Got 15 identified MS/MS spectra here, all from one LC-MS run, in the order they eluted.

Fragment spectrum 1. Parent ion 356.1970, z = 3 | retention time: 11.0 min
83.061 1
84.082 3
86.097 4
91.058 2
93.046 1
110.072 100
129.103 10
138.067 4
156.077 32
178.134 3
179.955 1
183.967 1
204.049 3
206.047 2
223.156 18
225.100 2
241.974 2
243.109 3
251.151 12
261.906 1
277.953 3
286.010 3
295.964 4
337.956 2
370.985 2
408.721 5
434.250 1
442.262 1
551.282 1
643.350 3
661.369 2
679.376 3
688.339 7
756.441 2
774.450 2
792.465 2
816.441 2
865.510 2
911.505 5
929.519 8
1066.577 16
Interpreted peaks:
156.077 → y1
243.109 → y2
688.339 → y6
816.441 → y7
408.721 → y7^2
929.519 → y8
251.151 → b2
911.505 → b8
138.067 → y1-18
225.100 → y2-18
223.156 → a2
1066.577 → prec
84.082 → immonium K-17
86.097 → immonium L/I
110.072 → immonium H
Leading candidate: HLKSRTTSH - 0.99

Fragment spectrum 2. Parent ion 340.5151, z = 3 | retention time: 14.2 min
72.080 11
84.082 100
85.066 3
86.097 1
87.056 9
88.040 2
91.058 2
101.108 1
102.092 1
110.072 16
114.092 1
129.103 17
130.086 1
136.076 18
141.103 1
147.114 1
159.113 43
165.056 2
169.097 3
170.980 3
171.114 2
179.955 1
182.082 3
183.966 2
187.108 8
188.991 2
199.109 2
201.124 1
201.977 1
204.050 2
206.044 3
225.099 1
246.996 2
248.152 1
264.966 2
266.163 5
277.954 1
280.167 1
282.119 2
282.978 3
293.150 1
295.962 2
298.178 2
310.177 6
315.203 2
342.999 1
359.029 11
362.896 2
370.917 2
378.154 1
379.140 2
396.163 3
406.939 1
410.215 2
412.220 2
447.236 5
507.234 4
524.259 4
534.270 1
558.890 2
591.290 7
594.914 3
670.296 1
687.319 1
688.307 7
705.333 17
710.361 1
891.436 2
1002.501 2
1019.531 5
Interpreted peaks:
182.082 → y1
310.177 → y2
447.236 → y3
534.270 → y4
591.290 → y5
705.333 → y6
891.436 → y8
315.203 → b3
710.361 → b7
293.150 → y2-17
687.319 → y6-18
688.307 → y6-17
199.109 → b2-17
298.178 → b3-17
412.220 → b4-17
101.108 → a1
1019.531 → prec
282.119 → int. GSH
396.163 → int. NGSH
410.215 → int. GSHK
72.080 → immonium V
84.082 → immonium K-17
87.056 → immonium N
110.072 → immonium H
136.076 → immonium Y
Leading candidate: KSVNGSHKY - 0.99

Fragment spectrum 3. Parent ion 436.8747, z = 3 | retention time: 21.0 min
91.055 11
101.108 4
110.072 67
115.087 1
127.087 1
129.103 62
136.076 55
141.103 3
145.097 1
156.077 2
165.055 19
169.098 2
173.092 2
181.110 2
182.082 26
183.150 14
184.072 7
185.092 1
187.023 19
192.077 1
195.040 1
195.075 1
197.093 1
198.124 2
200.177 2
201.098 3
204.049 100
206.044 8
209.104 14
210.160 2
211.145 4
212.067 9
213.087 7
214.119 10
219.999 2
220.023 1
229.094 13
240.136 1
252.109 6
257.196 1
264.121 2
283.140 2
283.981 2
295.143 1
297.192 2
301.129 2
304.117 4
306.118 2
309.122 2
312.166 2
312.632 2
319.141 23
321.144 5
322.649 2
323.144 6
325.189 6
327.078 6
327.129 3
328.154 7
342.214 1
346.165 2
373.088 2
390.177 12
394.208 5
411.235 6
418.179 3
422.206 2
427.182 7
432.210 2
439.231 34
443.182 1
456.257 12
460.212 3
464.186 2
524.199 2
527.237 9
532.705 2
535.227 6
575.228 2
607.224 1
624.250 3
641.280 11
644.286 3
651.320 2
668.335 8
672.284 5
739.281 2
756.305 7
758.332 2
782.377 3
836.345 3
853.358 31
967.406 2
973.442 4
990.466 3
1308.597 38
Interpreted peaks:
182.082 → y1
319.141 → y2
390.177 → y3
527.237 → y4
264.121 → y4^2
641.280 → y5
321.144 → y5^2
756.305 → y6
853.358 → y7
427.182 → y7^2
967.406 → y8
342.214 → b3
456.257 → b4
668.335 → b6
782.377 → b7
990.466 → b9
301.129 → y2-18
624.250 → y5-17
312.632 → y5-17^2
739.281 → y6-17
418.179 → y7-18^2
532.705 → y9-17^2
210.160 → b2-18
211.145 → b2-17
325.189 → b3-17
439.231 → b4-17
973.442 → b9-17
101.108 → a1
200.177 → a2
181.110 → int. HA-28
185.092 → int. PD-28
201.098 → int. NN-28
209.104 → int. HA
213.087 → int. PD
214.119 → int. VN
229.094 → int. NN
252.109 → int. NH
323.144 → int. NHA
327.129 → int. NPD
346.165 → int. HAH
464.186 → int. PDNH
535.227 → int. PDNHA
672.284 → int. PDNHAH
110.072 → immonium H
136.076 → immonium Y
Leading candidate: KVNNPDNHAHY - 0.99

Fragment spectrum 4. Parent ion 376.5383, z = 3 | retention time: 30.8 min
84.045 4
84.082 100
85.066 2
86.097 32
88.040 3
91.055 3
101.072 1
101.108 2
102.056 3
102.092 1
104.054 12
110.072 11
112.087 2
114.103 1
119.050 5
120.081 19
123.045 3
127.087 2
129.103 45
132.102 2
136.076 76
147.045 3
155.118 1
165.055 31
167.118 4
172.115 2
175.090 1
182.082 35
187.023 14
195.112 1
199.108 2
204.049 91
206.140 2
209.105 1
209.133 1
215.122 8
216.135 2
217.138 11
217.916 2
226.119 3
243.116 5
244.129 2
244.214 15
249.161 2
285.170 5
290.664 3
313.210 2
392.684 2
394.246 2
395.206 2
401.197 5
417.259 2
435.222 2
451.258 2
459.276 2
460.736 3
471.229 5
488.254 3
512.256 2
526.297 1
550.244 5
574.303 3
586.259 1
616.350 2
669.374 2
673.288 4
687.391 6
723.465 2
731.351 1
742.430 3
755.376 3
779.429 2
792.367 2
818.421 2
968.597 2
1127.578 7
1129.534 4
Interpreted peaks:
182.082 → y1
512.256 → y4
755.376 → y6
488.254 → b4
616.350 → b5
243.116 → b2-17
471.229 → b4-17
101.108 → a1
459.276 → int. KKAM
84.082 → immonium K-17
86.097 → immonium L/I
88.040 → immonium D
104.054 → immonium M
136.076 → immonium Y
Leading candidate: KMIDKKAMY - 0.99

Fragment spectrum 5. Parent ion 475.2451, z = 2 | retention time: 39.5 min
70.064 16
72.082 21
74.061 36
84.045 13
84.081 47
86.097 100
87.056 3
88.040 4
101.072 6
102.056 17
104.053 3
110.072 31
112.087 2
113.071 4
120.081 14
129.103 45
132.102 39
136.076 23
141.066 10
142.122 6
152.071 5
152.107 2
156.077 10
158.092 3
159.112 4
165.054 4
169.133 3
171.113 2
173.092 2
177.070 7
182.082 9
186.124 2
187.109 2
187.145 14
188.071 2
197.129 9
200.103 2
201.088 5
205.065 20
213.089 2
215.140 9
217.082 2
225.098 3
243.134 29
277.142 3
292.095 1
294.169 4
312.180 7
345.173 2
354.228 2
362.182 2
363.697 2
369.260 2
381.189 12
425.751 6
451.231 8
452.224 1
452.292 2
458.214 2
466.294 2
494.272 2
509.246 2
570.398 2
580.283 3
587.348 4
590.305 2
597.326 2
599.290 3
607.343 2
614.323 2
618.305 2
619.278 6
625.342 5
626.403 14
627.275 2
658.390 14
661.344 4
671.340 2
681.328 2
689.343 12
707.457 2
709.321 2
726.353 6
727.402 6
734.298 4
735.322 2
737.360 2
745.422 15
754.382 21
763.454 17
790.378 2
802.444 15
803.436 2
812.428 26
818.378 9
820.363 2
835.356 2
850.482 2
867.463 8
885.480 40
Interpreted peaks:
132.102 → y1
587.348 → y5
658.390 → y6
745.422 → y7
802.444 → y8
205.065 → b2
292.095 → b3
618.305 → b6
689.343 → b7
345.173 → b7^2
818.378 → b8
243.134 → y2-18
727.402 → y7-18
141.066 → b2-64
625.342 → b7-64
671.340 → b7-18
754.382 → b8-64
177.070 → a2
590.305 → a6
661.344 → a7
72.082 → immonium V
84.045 → immonium E-18
86.097 → immonium L/I
102.056 → immonium E
104.053 → immonium M
112.087 → immonium R-17
Leading candidate: M(+15.99)GSARVAEL - 0.99

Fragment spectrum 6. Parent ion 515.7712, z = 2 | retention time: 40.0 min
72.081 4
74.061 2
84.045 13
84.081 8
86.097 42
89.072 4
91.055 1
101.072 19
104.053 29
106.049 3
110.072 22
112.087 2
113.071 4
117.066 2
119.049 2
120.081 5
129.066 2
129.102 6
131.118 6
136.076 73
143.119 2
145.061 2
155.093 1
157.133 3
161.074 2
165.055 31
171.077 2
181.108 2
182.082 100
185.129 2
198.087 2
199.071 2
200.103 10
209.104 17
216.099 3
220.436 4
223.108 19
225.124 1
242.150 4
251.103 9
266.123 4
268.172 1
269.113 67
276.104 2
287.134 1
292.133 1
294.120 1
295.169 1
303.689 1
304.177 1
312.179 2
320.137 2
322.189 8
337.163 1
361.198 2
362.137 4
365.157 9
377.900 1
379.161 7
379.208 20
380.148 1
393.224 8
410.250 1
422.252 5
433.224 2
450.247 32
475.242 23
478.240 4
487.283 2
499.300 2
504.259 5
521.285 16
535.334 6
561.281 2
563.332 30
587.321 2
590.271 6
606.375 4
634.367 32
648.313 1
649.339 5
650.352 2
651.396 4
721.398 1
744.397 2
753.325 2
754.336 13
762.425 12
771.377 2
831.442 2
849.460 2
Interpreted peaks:
182.082 → y1
269.113 → y2
242.150 → b2
379.208 → b3
450.247 → b4
563.332 → b5
634.367 → b6
762.425 → b7
849.460 → b8
251.103 → y2-18
379.161 → y3-18
380.148 → y3-17
771.377 → y7-18
225.124 → b2-17
361.198 → b3-18
433.224 → b4-17
831.442 → b8-18
422.252 → a4
535.334 → a5
606.375 → a6
157.133 → int. AL-28
181.108 → int. HA-28
185.129 → int. AL
198.087 → int. QS-18
200.103 → int. AQ
209.104 → int. HA
216.099 → int. QS
266.123 → int. QH
287.134 → int. AQS
322.189 → int. HAL
337.163 → int. QHA
393.224 → int. HALA
84.045 → immonium Q-17
86.097 → immonium L/I
101.072 → immonium Q
110.072 → immonium H
136.076 → immonium Y
Leading candidate: LQHALAQSY - 0.99

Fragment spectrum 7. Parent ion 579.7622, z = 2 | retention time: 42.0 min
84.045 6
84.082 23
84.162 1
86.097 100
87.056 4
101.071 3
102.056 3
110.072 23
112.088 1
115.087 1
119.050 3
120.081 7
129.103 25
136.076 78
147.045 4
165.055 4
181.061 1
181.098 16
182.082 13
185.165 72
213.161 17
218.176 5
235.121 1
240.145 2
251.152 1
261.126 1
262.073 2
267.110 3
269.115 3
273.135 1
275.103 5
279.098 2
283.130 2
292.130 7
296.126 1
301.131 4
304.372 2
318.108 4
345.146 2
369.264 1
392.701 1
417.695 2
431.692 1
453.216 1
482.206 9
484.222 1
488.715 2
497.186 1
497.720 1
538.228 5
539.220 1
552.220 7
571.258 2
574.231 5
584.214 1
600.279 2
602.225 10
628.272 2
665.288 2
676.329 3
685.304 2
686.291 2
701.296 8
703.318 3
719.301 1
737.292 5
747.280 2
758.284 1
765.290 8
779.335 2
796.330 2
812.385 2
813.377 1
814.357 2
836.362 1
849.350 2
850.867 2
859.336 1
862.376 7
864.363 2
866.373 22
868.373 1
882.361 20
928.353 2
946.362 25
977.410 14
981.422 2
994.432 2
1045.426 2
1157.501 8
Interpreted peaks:
182.082 → y1
345.146 → y2
482.206 → y3
758.284 → y5
859.336 → y6
946.362 → y7
1045.426 → y8
213.161 → b2
882.361 → y7-64
928.353 → y7-18
185.165 → a2
267.110 → int. EH
273.135 → int. HY-28
301.131 → int. HY
84.045 → immonium E-18
86.097 → immonium L/I
102.056 → immonium E
110.072 → immonium H
136.076 → immonium Y
Leading candidate: IVSTM(+15.99)EHYY - 0.99

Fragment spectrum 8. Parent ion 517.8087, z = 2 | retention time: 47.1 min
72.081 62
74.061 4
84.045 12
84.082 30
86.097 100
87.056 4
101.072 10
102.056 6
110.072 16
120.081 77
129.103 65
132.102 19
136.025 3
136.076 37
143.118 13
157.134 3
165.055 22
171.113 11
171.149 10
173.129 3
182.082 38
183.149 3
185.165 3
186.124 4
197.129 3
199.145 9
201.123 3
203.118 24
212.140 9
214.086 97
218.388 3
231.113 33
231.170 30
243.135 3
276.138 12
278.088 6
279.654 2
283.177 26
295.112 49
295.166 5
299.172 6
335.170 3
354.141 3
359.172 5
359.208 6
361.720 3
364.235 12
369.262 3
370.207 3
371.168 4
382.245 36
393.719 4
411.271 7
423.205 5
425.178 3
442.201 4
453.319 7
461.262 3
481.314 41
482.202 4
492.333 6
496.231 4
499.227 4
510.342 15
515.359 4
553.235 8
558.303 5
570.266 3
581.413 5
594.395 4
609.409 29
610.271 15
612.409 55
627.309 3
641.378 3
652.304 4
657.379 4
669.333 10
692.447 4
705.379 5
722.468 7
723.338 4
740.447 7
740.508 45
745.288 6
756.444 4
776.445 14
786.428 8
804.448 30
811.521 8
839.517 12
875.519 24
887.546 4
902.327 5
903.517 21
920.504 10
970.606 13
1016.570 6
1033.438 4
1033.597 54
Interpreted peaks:
132.102 → y1
231.170 → y2
515.359 → y5
612.409 → y6
740.508 → y7
887.546 → y8
295.112 → b2
423.205 → b3
705.379 → b6
804.448 → b7
903.517 → b8
231.113 → b2-64
359.208 → b3-64
641.378 → b6-64
740.447 → b7-64
786.428 → b7-18
393.719 → b7-18^2
839.517 → b8-64
875.519 → a8
283.177 → int. KPG
382.245 → int. PGKV
411.271 → int. KPGK
481.314 → int. PGKVV
72.081 → immonium V
84.082 → immonium K-17
86.097 → immonium L/I
120.081 → immonium F
Leading candidate: FM(+15.99)KPGKVVL - 0.99

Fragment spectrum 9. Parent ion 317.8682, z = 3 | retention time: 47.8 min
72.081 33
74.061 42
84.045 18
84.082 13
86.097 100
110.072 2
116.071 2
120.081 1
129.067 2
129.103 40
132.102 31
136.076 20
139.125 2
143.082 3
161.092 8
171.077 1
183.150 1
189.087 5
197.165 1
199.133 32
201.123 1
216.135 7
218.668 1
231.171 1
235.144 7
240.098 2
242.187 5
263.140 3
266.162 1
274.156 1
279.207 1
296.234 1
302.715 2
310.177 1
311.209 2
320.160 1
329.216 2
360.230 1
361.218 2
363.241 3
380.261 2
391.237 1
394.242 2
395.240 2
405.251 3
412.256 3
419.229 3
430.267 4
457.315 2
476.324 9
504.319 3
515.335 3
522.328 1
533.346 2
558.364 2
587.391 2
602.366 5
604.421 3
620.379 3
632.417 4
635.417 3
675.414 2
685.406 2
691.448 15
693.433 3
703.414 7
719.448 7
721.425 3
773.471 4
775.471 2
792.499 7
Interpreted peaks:
132.102 → y1
231.171 → y2
522.328 → y4
635.417 → y5
189.087 → b2
430.267 → b4
558.364 → b5
721.425 → b6
361.218 → b6^2
504.319 → y4-18
171.077 → b2-18
412.256 → b4-18
703.414 → b6-18
74.061 → a1
161.092 → a2
693.433 → a6
216.135 → int. SK
235.144 → int. YV-28
242.187 → int. KL
263.140 → int. YV
391.237 → int. KYV
405.251 → int. LKY
457.315 → int. SKLK
533.346 → int. KLKY
72.081 → immonium V
84.082 → immonium K-17
86.097 → immonium L/I
136.076 → immonium Y
Leading candidate: TSKLKYVL - 0.99

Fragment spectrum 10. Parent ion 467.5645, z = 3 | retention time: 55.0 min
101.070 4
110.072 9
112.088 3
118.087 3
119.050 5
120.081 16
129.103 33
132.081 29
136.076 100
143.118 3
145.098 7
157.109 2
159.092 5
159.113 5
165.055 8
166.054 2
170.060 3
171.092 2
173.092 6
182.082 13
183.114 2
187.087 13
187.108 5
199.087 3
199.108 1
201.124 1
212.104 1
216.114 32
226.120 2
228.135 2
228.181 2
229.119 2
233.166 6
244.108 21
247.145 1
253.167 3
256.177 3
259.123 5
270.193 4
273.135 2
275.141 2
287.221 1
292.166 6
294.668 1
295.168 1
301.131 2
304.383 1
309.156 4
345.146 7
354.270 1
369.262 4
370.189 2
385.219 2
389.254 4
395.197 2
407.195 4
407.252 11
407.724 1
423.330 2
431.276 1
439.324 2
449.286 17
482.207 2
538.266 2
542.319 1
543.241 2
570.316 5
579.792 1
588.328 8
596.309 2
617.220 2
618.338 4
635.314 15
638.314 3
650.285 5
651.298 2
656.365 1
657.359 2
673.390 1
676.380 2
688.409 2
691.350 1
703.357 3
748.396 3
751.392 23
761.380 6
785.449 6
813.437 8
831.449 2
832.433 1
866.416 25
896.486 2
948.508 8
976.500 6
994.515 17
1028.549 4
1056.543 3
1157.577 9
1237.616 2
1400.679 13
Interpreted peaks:
182.082 → y1
345.146 → y2
482.207 → y3
638.314 → y4
751.392 → y5
866.416 → y6
994.515 → y7
1157.577 → y8
244.108 → b2
1056.543 → b8
976.500 → y7-18
216.114 → a2
1028.549 → a8
1400.679 → prec
201.124 → int. DL-28
229.119 → int. DL
270.193 → int. LR
273.135 → int. HY-28
292.166 → int. YK
301.131 → int. HY
385.219 → int. DLR
407.195 → int. YKD
407.252 → int. LRH
570.316 → int. LRHY
110.072 → immonium H
112.088 → immonium R-17
136.076 → immonium Y
159.092 → immonium W
Leading candidate: GWYKDLRHYY - 0.99

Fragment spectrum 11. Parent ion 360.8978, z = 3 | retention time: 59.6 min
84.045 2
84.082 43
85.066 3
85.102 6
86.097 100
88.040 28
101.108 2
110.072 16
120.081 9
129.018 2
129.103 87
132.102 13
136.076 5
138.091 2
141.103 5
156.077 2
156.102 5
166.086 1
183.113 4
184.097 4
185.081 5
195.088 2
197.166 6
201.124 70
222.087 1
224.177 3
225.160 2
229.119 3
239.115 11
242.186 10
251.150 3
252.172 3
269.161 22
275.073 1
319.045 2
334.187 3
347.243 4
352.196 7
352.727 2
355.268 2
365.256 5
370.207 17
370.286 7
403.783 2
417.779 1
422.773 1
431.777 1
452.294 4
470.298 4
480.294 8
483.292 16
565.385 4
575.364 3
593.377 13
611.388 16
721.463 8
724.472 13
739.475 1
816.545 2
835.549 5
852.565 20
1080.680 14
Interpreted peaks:
132.102 → y1
269.161 → y2
370.207 → y3
483.292 → y4
611.388 → y5
724.472 → y6
852.565 → y7
229.119 → b2
470.298 → b4
251.150 → y2-18
352.196 → y3-18
593.377 → y5-18
835.549 → y7-17
417.779 → y7-18^2
88.040 → a1
201.124 → a2
1080.680 → prec
239.115 → int. TH
242.186 → int. IK
355.268 → int. IKL
480.294 → int. KLTH
84.082 → immonium K-17
86.097 → immonium L/I
101.108 → immonium K
110.072 → immonium H
Leading candidate: DIKLKLTHL - 0.95

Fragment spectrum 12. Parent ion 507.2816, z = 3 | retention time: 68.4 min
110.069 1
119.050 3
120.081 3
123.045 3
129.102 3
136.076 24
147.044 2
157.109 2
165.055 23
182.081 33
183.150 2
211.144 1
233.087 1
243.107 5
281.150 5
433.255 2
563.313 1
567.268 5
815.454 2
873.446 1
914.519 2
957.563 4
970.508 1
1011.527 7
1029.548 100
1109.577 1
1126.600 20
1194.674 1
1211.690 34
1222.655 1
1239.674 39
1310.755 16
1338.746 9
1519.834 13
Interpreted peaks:
182.081 → y1
281.150 → y2
433.255 → b3
815.454 → b6
914.519 → b7
1029.548 → b8
1126.600 → b9
1239.674 → b10
1338.746 → b11
1011.527 → b8-18
1109.577 → b9-17
1222.655 → b10-17
1211.690 → a10
1310.755 → a11
1519.834 → prec
183.150 → int. LP-28
211.144 → int. LP
136.076 → immonium Y
Leading candidate: RYLPREVDPLVY - 0.99

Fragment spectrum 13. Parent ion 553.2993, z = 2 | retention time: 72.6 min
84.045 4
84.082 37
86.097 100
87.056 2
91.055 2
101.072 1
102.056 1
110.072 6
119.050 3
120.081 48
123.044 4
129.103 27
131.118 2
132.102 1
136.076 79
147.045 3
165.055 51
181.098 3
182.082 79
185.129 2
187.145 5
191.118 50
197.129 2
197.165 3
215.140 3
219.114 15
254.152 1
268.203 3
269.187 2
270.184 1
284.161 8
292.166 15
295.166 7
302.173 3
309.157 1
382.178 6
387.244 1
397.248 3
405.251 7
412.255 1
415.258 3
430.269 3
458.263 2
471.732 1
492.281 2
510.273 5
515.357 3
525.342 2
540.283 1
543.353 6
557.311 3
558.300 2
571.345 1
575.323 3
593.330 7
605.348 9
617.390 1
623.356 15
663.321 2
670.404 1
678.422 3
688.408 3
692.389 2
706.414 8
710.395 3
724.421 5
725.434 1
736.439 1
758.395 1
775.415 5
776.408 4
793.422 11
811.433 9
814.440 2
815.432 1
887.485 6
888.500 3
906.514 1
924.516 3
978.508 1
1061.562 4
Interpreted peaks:
182.082 → y1
295.166 → y2
724.421 → y6
887.485 → y7
219.114 → b2
382.178 → b3
510.273 → b4
623.356 → b5
710.395 → b6
811.433 → b7
924.516 → b8
706.414 → y6-18
605.348 → b5-18
692.389 → b6-18
793.422 → b7-18
906.514 → b8-18
191.118 → a2
187.145 → int. TL-28
197.129 → int. TL-18
215.140 → int. TL
284.161 → int. IST-18
292.166 → int. YK
302.173 → int. IST
405.251 → int. YKI
415.258 → int. ISTL
430.269 → int. KIST
492.281 → int. YKIS
84.082 → immonium K-17
86.097 → immonium L/I
120.081 → immonium F
136.076 → immonium Y
Leading candidate: AFYKISTLY - 0.99

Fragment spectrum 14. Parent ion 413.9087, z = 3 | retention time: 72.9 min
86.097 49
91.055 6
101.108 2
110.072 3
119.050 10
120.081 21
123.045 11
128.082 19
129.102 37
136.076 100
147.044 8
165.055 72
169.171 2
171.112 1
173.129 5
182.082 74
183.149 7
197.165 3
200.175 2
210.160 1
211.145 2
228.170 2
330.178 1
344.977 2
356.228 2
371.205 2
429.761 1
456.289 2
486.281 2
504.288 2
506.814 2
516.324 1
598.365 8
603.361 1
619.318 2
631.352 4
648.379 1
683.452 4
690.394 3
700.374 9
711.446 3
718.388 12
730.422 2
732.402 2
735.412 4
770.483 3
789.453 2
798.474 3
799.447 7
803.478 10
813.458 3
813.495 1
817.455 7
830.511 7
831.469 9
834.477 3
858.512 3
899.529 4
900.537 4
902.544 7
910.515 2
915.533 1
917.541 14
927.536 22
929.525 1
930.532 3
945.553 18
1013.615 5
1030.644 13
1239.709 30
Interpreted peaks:
182.082 → y1
228.170 → b2
598.365 → b5
711.446 → b6
356.228 → b6^2
858.512 → b7
429.761 → b7^2
945.553 → b8
210.160 → b2-18
211.145 → b2-17
927.536 → b8-18
101.108 → a1
200.175 → a2
683.452 → a6
1239.709 → prec
371.205 → int. VDR
504.288 → int. RIFS
86.097 → immonium L/I
120.081 → immonium F
136.076 → immonium Y
Leading candidate: KVVDRIFSLY - 0.99

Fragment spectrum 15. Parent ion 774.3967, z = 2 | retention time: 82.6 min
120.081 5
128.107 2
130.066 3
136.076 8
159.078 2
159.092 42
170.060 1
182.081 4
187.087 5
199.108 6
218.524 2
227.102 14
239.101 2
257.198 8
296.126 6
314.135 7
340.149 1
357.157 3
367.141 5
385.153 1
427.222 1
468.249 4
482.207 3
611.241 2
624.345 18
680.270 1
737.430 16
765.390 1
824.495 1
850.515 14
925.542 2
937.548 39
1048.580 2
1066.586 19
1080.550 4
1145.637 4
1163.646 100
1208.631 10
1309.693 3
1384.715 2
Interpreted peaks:
182.081 → y1
239.101 → y2
340.149 → y3
468.249 → y4
624.345 → y5
737.430 → y6
850.515 → y7
937.548 → y8
1066.586 → y9
1163.646 → y10
385.153 → b3
482.207 → b4
611.241 → b5
1080.550 → b9
1208.631 → b10
1309.693 → b11
1048.580 → y9-18
1145.637 → y10-18
367.141 → b3-18
680.270 → b6-18
357.157 → a3
765.390 → prec-18^2
159.078 → int. TG
199.108 → int. PE-28
227.102 → int. PE
296.126 → int. PES-18
314.135 → int. PES
136.076 → immonium Y
159.092 → immonium W
Leading candidate: (-17.03)-QSWPESLIRKTGY - 0.99

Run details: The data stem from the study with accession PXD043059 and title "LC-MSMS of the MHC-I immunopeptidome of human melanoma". organism=Homo sapiens. Conditions of this sample: extract: MHC class I immunoprecipitated peptides. These peptides were analyzed without prior protease digestion. The measurements were made on orbitrap.